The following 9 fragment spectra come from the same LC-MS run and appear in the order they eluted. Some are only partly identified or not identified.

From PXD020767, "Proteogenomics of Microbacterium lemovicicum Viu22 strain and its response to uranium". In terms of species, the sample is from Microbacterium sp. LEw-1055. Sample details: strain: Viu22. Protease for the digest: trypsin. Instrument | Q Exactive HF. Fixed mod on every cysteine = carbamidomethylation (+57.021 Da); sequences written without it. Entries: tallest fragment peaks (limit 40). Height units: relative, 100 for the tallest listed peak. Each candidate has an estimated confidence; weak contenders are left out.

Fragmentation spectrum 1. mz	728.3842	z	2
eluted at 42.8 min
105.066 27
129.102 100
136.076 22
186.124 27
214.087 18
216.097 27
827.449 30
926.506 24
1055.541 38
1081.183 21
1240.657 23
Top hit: SQGKEVAYYVVGR - very likely
Precursor error: +1.4 ppm; Bonds covered: 4 of 12; Measured neutral mass: 1454.754 Da
What each peak is: 136.076 (immonium Y); 186.124 (internal GK); 216.097 (b2); 827.449 (y7); 926.506 (y8); 1055.541 (y9); 1240.657 (y11)

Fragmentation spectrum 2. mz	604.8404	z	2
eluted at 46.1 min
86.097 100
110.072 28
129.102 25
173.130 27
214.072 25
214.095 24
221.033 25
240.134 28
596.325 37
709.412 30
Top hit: VSALELGGHGIR - toss-up
Measured neutral mass: 1207.666 Da
What each peak is: 86.097 (immonium L/I); 110.072 (immonium H); 240.134 (b3-H2O); 596.325 (y6); 709.412 (y7)

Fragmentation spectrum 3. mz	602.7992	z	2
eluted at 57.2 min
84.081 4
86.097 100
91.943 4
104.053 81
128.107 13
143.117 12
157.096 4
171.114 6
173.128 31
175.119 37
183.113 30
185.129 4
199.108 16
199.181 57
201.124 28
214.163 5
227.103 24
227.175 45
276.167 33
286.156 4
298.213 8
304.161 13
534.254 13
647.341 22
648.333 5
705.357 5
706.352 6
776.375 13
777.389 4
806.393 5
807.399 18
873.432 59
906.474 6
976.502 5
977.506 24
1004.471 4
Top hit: VTMPELTEER - near certain
Precursor error: +2.7 ppm; Bonds covered: 7 of 9; Measured neutral mass: 1203.584 Da
What each peak is: 86.097 (immonium L/I); 104.053 (immonium M); 173.128 (a2); 175.119 (y1); 183.113 (b2-H2O); 199.108 (internal PE-CO); 201.124 (b2); 227.103 (internal PE); 286.156 (y2-H2O); 304.161 (y2); 534.254 (y4); 647.341 (y5); 776.375 (y6); 873.432 (y7); 1004.471 (y8)

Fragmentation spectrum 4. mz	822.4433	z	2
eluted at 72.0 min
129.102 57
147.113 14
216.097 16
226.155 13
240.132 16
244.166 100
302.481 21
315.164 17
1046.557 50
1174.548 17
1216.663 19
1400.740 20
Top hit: GRGDMVGLDSSVILPK - toss-up
Measured neutral mass: 1642.872 Da
What each peak is: 129.102 (y1-H2O); 147.113 (y1); 226.155 (y2-H2O); 244.166 (y2); 1174.548 (b12); 1400.740 (b14)

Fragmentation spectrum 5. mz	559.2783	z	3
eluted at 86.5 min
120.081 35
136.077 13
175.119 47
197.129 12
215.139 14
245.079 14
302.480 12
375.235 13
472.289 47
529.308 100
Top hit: TSMELEVDEIGPSLR - very likely
Precursor error: -0.2 ppm; Bonds covered: 4 of 14; Measured neutral mass: 1674.813 Da
What each peak is: 175.119 (y1); 245.079 (internal DE); 375.235 (y3); 472.289 (y4); 529.308 (y5)

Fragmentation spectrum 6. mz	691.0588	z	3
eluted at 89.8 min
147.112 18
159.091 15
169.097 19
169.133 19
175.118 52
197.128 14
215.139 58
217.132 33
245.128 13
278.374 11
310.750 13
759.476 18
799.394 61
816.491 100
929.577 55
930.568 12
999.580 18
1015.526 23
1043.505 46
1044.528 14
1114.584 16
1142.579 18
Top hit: VRVEEGEPFVIGGTTLVLR - very likely
Precursor error: +3.5 ppm; Bonds covered: 6 of 18; Measured neutral mass: 2070.155 Da
What each peak is: 175.118 (y1); 197.128 (internal TL-H2O); 215.139 (internal TL); 217.132 (internal PF-CO); 245.128 (internal PF); 759.476 (y7); 799.394 (b7); 816.491 (y8); 929.577 (y9); 1043.505 (b9); 1114.584 (a10); 1142.579 (b10)

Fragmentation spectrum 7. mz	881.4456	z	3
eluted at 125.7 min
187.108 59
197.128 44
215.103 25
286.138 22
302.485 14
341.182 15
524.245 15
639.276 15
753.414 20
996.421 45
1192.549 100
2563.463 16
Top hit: DVAADLPDKLIADLPVELDDEYGR - very likely
Precursor error: +1.0 ppm; Bonds covered: 6 of 23; Measured neutral mass: 2641.315 Da
What each peak is: 187.108 (a2); 197.128 (internal PV); 215.103 (b2); 286.138 (b3); 341.182 (internal PDK); 524.245 (y4); 639.276 (y5); 996.421 (y8); 1192.549 (y10)

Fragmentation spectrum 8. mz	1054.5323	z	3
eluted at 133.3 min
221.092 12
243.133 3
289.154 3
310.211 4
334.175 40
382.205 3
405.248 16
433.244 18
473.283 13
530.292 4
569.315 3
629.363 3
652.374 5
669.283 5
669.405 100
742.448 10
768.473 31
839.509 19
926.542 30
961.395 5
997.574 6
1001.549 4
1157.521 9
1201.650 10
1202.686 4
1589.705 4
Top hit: YGLVPVICVGETADDLEEFGASAVPVGQLR - very likely
Precursor error: +0.0 ppm; Bonds covered: 13 of 29; Measured neutral mass: 3160.575 Da
What each peak is: 221.092 (b2); 243.133 (internal LE); 310.211 (internal LVP); 334.175 (b3); 382.205 (internal PVGQ); 405.248 (a4); 433.244 (b4); 473.283 (y4); 530.292 (b5); 569.315 (internal PVICV); 629.363 (b6); 652.374 (y6-NH3); 669.405 (y6); 742.448 (b7); 768.473 (y7); 839.509 (y8); 926.542 (y9); 997.574 (y10); 1001.549 (b9)

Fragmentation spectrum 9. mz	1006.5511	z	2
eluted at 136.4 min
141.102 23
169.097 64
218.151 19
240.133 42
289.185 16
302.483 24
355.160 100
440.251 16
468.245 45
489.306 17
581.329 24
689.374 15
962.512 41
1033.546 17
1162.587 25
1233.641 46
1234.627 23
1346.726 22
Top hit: VVPAADLLAEASSVAESIAAK - very likely
Precursor error: +1.9 ppm; Bonds covered: 9 of 20; Measured neutral mass: 2011.088 Da
What each peak is: 218.151 (y2); 240.133 (internal PAA); 289.185 (y3); 355.160 (internal PAAD); 468.245 (internal PAADL); 489.306 (y5); 581.329 (internal PAADLL); 689.374 (y7); 962.512 (y10); 1033.546 (y11); 1162.587 (y12); 1233.641 (y13); 1346.726 (y14)